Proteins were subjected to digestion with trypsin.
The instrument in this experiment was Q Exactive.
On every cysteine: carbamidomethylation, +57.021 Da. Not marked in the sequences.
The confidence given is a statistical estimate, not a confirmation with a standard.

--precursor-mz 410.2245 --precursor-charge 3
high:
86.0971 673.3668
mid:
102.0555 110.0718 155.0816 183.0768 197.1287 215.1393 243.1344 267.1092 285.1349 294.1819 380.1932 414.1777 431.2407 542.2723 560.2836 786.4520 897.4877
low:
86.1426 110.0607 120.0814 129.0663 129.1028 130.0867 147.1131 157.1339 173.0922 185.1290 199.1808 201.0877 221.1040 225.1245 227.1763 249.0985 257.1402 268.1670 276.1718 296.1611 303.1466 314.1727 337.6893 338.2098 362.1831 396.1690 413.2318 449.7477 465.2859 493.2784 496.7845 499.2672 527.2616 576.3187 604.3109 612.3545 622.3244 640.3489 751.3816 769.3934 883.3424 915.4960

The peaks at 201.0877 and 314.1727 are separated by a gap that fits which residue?
That is a gap of 113.0850, so it matches leucine or isoleucine (L/I) (residue mass 113.0841).

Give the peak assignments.
147.1131: y1
294.1819: y2
431.2407: y3
560.2836: y4
673.3668: y5
786.4520: y6
915.4960: y7
201.0877: b2
314.1727: b3
129.1028: y1-H2O
130.0867: y1-NH3
276.1718: y2-H2O
413.2318: y3-H2O
542.2723: y4-H2O
897.4877: y7-H2O
183.0768: b2-H2O
296.1611: b3-H2O
102.0555: a1
173.0922: a2
157.1339: internal AL-CO
185.1290: internal AL
199.1808: internal LL-CO
215.1393: internal LE-CO
225.1245: internal LE-H2O
227.1763: internal LL
243.1344: internal LE
249.0985: internal EH-H2O
257.1402: internal HF-CO
267.1092: internal EH
285.1349: internal HF
362.1831: internal LEH-H2O
380.1932: internal LEH
396.1690: internal EHF-H2O
414.1777: internal EHF
493.2784: internal LLEH
527.2616: internal LEHF
86.0971: imm(L/I)
110.0718: imm(H)
120.0814: imm(F)

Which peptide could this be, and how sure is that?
{"EALELLEHFK": 0.99}

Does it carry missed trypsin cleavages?
Count: 0.

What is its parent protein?
DUF2156 domain-containing protein (FUT82_09750, A0A0B7GVK1, Treponema phagedenis), residues 192 to 201.

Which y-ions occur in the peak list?
y1, y2, y3, y4, y5, y6 and y7.

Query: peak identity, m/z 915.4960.
It is y7 at m/z 915.4960: the last 7 residues (ELLEHFK), charge 1+.